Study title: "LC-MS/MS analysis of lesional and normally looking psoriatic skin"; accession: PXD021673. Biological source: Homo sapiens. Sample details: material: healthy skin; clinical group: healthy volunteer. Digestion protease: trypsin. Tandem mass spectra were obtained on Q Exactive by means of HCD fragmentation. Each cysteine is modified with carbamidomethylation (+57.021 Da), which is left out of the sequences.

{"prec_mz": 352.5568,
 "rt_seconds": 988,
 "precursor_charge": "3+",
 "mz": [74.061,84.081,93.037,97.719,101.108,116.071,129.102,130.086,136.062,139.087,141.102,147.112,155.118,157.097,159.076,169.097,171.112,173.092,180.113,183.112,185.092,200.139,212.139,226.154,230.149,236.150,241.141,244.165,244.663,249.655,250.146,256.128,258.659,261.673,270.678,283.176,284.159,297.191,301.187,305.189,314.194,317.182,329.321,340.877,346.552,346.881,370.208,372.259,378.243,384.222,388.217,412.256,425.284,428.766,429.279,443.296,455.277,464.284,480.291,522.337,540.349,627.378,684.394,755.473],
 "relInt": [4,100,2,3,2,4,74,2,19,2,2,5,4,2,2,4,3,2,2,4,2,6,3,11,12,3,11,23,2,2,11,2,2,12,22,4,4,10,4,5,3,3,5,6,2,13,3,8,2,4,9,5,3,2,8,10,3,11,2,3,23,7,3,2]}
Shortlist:
* KATKSPAKPK	near certain, 99%
Formula: C47H86N14O13
Theoretical neutral mass: 1054.6499 Da
Precursor mass error: -1.2 ppm
Matched intensity: 78%
Bonds covered: 9 of 9
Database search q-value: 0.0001
Protein: Histone H1.5 (H1-5, P16401)
Position in protein: 185-194
Organism: Homo sapiens
Order not shown by the fragments: none
Peak assignments:
74.061	y1^2
84.081	imm K-NH3
101.108	a1
129.102	y1-H2O
130.086	y1-NH3
147.112	y1
183.112	b2-NH3
200.139	b2
226.154	y2-H2O
244.165	y2
249.655	b5-H2O^2
250.146	b5-NH3^2
256.128	SPA internal
258.659	b5^2
270.678	y5^2
283.176	b3-H2O
284.159	b3-NH3
297.191	PAK internal
301.187	b3
305.189	y6-H2O^2
314.194	y6^2
317.182	TKS internal
346.552	precursor-H2O^3
346.881	precursor-NH3^3
372.259	y3
378.243	y7^2
384.222	KSPA internal
388.217	ATKS internal
412.256	b4-NH3
425.284	y4-H2O
428.766	y8^2
429.279	b4
443.296	y4
455.277	b9^2
464.284	y9^2
540.349	y5
627.378	y6
684.394	b7
755.473	y7